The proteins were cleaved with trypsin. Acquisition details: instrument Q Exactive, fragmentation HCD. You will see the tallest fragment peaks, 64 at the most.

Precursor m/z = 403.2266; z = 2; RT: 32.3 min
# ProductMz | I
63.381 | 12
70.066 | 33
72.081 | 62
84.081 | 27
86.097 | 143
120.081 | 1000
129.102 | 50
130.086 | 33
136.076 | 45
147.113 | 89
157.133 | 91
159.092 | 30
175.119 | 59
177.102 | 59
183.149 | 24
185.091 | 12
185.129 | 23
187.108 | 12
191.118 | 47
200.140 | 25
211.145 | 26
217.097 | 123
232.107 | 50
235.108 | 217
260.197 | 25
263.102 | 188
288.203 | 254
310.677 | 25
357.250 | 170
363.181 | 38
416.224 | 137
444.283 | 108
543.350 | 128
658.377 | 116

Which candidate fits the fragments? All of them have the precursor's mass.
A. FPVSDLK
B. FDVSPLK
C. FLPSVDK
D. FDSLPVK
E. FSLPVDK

Answer: B (FDVSPLK).

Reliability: 99%
Fragment ions: y1 (147.113) | y2 (260.197) | y3 (357.250) | y4 (444.283) | y5 (543.350) | y6 (658.377) | b2 (263.102) | y1-H2O (129.102) | y1-NH3 (130.086) | a2 (235.108) | int(PL-CO) (183.149) | int(SP) (185.091) | int(VS) (187.108) | int(PL) (211.145) | P immonium (70.066) | V immonium (72.081) | K-NH3 immonium (84.081) | L/I immonium (86.097) | F immonium (120.081)